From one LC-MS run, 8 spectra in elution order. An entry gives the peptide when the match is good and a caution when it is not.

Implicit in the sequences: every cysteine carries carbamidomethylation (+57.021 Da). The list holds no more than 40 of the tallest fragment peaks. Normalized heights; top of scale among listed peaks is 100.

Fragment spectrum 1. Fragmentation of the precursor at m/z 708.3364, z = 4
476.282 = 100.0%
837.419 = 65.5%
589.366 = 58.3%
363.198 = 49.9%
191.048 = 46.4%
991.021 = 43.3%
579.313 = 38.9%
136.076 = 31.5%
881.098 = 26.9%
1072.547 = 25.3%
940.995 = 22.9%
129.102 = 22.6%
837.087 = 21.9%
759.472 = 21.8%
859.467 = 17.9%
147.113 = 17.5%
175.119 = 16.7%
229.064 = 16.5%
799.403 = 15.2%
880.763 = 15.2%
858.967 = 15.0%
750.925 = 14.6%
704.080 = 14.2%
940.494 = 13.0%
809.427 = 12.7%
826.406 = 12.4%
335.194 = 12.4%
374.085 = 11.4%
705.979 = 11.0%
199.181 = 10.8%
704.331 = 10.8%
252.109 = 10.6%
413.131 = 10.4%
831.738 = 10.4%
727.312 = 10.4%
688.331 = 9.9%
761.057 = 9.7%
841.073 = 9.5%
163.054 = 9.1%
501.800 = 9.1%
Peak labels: 136.08 Y immonium; 163.05 a1+; 175.12 y1+; 191.05 b1+; 252.11 GGH internal; 363.20 y3+; 476.28 y4+; 501.80 y9++; 589.37 y5+; 704.08 precursor-NH3++++; 704.33 precursor-NH3++++ 13C; 750.93 y13++; 759.47 y7+; 761.06 y19+++; 837.09 y22+++; 858.97 y15++; 859.47 y15++ 13C; 880.76 y23+++; 881.10 y23+++ 13C; 940.49 y16++; 941.00 y16++ 13C; 991.02 y17++; 1072.55 y18++
Candidate: [Carbamyl]-M[Oxidation]MNGGHYTYSENRVEKDGLILTSR
Confidence in the match: high
Next best: [Carbamyl]-MM[Oxidation]NGGHYTYSENRVEKDGLILTSR - very low
Elemental formula: C118H188N36O41S2
Precursor mass error: -0.3 ppm
Cleavages seen: 14 of 23
Residues the ladder does not order: N3-G5, S10-E11, N12-E15, K16-D17, G18-L19, T22-S23

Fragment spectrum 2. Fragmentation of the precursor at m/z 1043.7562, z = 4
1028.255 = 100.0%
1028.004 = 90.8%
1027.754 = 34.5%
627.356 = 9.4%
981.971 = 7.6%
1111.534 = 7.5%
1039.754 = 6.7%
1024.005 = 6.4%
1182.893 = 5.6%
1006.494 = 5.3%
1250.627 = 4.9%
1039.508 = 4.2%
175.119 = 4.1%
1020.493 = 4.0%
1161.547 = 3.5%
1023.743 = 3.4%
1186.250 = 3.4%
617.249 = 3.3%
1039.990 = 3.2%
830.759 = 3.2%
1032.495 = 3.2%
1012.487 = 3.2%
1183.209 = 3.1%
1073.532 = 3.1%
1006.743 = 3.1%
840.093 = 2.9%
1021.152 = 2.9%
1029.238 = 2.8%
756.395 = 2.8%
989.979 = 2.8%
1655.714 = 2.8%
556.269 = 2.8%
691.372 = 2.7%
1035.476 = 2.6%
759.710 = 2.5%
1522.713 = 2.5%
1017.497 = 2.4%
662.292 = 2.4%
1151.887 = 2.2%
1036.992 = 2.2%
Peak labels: 175.12 y1+; 556.27 y11++; 617.25 b5+; 627.36 y7+; 756.40 y8+; 981.97 b17++; 1021.15 b27+++; 1027.75 precursor-CH4SO++++; 1028.00 precursor-CH4SO++++ 13C; 1028.26 precursor-CH4SO++++ 13C2; 1039.51 precursor-NH3++++; 1039.75 precursor-NH3++++ 13C; 1111.53 y11+; 1250.63 b21-NH3++; 1522.71 b27-NH3++; 1655.71 y17+
Candidate: SEREDEVLLVSSSRYPDRWIVPGGGM[Oxidation]EPEEEPGGAAVR
Confidence in the match: low

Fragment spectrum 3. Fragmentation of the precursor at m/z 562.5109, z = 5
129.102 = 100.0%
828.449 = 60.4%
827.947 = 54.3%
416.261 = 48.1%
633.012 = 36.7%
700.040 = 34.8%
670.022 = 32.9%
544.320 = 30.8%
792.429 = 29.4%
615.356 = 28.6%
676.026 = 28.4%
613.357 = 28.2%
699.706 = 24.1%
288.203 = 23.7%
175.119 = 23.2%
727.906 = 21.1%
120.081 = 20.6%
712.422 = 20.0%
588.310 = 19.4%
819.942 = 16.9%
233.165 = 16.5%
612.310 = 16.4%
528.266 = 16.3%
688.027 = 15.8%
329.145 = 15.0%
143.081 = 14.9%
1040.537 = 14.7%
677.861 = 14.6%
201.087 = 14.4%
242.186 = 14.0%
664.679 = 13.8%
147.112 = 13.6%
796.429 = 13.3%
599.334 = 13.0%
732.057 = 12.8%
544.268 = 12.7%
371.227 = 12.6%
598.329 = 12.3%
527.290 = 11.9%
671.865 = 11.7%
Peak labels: 175.12 y1+; 201.09 AE internal; 242.19 b2+; 288.20 y2+; 329.15 QAE internal; 371.23 b3+; 416.26 y3+; 527.29 y4-NH3+; 544.32 y4+; 598.33 y5-NH3+; 613.36 b5+; 615.36 y5+; 633.01 y17+++; 676.03 y18+++; 677.86 b13++; 699.71 y19+++; 700.04 y19+++ 13C; 712.42 b6+; 727.91 y12++; 732.06 b20+++; 792.43 y13++; 827.95 y14++; 828.45 y14++ 13C; 1040.54 y19-NH3++
Candidate: LKELEVAEGGKAELERLQAEAQQLR
Confidence in the match: very high
Elemental formula: C120H206N36O41
Precursor mass error: +1.4 ppm
Cleavages seen: 14 of 24
Residues the ladder does not order: L1-K2, L4-E5, G9-K11, L14-E20

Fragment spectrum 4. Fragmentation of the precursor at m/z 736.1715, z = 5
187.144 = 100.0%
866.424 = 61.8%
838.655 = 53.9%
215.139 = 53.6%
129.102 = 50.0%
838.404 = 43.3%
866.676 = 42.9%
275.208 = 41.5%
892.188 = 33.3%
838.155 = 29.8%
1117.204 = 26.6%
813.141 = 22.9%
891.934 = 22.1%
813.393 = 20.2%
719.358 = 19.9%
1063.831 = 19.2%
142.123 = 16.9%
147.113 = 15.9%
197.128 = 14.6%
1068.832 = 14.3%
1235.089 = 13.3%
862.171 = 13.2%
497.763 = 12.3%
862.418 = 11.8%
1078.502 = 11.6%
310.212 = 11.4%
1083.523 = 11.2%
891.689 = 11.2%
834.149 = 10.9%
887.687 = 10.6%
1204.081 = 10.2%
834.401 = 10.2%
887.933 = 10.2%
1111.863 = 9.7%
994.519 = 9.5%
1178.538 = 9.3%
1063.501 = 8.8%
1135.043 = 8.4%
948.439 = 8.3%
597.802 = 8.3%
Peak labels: 129.10 y1-H2O+; 147.11 y1+; 187.14 a2+; 197.13 b2-H2O+; 215.14 b2+; 275.21 y2+; 310.21 b3-H2O+; 497.76 y8++; 597.80 y10++; 719.36 y6+; 866.42 y7+; 994.52 y8+; 1083.52 y27+++; 1117.20 y28+++; 1204.08 y20++
Candidate: ITITNDQNRLTPEEIERMVNDAEKFAEEDKK
Confidence in the match: high
Elemental formula: C155H254N44O57S
Precursor mass error: +4.4 ppm
Cleavages seen: 10 of 30
Residues the ladder does not order: I1-T2, N5-T11, P12-D21, A22-E23, A26-D29

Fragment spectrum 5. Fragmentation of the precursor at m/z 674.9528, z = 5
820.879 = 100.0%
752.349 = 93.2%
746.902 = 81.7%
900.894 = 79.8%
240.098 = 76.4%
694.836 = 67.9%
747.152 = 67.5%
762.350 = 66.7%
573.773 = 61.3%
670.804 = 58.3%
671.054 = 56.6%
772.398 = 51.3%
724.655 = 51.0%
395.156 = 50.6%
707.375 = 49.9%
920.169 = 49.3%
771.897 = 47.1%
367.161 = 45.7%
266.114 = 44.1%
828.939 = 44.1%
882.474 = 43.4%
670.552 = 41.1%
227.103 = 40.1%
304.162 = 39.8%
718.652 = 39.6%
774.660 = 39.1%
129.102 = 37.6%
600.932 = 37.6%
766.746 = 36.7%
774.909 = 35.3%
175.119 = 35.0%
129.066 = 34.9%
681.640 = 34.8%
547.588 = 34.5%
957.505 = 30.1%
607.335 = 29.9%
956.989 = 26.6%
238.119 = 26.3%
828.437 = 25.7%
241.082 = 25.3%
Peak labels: 175.12 y1+; 240.10 b2-H2O+; 241.08 b2-NH3+; 304.16 y2+; 607.34 y10++; 707.38 y12++; 771.90 y13++; 772.40 y13++ 13C; 828.44 y14++; 828.94 y14++ 13C; 956.99 y16++
Candidate: EQEPELSFLKQKEQLEAEAQALRQELER with an M+1 precursor
Confidence in the match: high
Elemental formula: C145H237N41O51
Cleavages seen: 7 of 27
Residues the ladder does not order: E1-K12, E13-Q14, A17-E18, A19-L26

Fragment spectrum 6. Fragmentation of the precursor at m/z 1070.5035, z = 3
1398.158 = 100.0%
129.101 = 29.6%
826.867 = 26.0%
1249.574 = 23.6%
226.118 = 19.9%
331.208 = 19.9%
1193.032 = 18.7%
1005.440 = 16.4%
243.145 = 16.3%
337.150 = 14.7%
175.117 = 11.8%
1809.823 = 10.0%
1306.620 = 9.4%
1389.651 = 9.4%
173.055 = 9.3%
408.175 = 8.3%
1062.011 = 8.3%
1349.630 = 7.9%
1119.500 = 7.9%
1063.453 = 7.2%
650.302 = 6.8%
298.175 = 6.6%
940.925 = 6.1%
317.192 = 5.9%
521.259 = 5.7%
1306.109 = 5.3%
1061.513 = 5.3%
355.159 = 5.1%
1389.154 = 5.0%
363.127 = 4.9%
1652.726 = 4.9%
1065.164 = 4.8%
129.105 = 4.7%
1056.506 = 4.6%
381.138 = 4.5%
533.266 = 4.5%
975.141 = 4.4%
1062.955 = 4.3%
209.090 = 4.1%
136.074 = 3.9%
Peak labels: 173.06 b1+; 175.12 y1+; 243.15 NK internal; 298.18 PSI internal; 317.19 y3+; 533.27 y5+; 826.87 y15++; 940.93 y17++; 975.14 y26+++; 1005.44 y18++; 1062.96 y19++; 1063.45 y19++ 13C; 1119.50 y20++; 1193.03 y21++; 1249.57 y22++; 1306.11 y23++; 1306.62 y23++ 13C; 1349.63 y24++; 1389.15 y25-H2O++; 1389.65 y25-NH3++; 1398.16 y25++; 1652.73 y15+
Candidate: [Carbamyl]-ENKPSIIFIDEIDSLCGSRSENESEAAR
Confidence in the match: very high
Elemental formula: C132H213N39O52S
Precursor mass error: -1.7 ppm
Cleavages seen: 15 of 27
Residues the ladder does not order: I12-D13, S14-E23, S24-E25

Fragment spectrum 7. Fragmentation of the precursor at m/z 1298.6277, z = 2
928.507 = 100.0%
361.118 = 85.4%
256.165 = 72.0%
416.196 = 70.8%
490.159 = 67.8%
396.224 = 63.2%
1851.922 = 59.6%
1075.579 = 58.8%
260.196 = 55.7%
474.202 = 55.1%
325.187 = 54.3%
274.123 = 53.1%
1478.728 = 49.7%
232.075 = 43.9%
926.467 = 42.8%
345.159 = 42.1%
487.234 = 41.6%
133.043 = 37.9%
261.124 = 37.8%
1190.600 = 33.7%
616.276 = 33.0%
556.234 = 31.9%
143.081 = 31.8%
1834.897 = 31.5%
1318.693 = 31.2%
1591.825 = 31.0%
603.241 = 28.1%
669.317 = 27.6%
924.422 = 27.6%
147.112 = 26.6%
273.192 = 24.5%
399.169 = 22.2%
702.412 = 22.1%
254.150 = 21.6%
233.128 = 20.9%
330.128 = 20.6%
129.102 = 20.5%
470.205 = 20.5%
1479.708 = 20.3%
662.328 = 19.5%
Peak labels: 129.10 y1-H2O+; 133.04 C(cam) immonium; 143.08 b1+; 147.11 y1+; 232.08 CA internal; 233.13 PY-CO internal; 256.17 b2+; 260.20 y2+; 261.12 PY internal; 274.12 IC internal; 330.13 AEE internal; 345.16 ICA internal; 361.12 CAE internal; 416.20 b3+; 474.20 ICAE internal; 487.23 b4+; 490.16 CAEE internal; 556.23 PETNN internal; 616.28 b5+; 662.33 PYICK internal; 669.32 PETNNI internal; 702.41 y6+; 926.47 y15++; 928.51 y8+; 1075.58 y9+; 1190.60 y10+; 1318.69 y11+; 1478.73 y12+; 1591.83 y13+; 1834.90 y15-NH3+; 1851.92 y15+
Candidate: [Carbamyl]-VICAEEPYICKDFPETNNILK
Confidence in the match: very high
Elemental formula: C114H178N28O37S2
Precursor mass error: +2.3 ppm
Cleavages seen: 15 of 20
Residues the ladder does not order: P7-Y8, P14-E15, T16-I19

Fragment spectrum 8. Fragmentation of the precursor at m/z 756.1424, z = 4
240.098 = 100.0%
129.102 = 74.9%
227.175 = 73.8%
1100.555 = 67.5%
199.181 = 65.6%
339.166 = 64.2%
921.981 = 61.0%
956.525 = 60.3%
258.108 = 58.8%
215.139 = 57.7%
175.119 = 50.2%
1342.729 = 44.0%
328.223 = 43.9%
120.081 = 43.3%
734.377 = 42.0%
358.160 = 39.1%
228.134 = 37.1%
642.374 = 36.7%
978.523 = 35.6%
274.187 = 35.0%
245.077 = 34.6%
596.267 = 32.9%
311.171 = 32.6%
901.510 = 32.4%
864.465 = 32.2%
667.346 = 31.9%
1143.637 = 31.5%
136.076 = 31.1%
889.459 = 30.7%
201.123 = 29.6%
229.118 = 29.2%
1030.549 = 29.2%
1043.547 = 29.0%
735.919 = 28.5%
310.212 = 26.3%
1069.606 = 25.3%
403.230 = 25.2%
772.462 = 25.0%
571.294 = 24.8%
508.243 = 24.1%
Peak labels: 175.12 y1+; 199.18 LL-CO internal; 201.12 LD-CO internal; 227.18 LL internal; 228.13 QV internal; 229.12 LD internal; 240.10 b2+; 245.08 DE internal; 258.11 QE internal; 274.19 y2+; 311.17 a3+; 339.17 b3+; 358.16 LDE internal; 403.23 y3+; 596.27 b5+; 735.92 y12++; 772.46 y6+; 864.47 y14++; 901.51 y7+; 921.98 y15++; 978.52 y16++; 1030.55 y8+; 1100.56 y18++; 1143.64 y9+; 1342.73 y11+
Candidate: [Gln->pyro-Glu]-QQVQELLDELDEQKAQLEEQLKEVR
Confidence in the match: very high
Elemental formula: C129H213N35O48
Precursor mass error: +3.4 ppm
Cleavages seen: 16 of 24
Residues the ladder does not order: Q1-Q2, Q4-E5, D8-E9, E12-Q13, A15-Q16, Q20-K22

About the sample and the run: Origin (species): Homo sapiens. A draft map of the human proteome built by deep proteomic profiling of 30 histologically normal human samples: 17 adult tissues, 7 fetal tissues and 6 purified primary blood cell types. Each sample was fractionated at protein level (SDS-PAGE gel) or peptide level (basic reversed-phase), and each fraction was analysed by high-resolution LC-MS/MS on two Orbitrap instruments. Proteolysis: trypsin. Precursors were fragmented using HCD.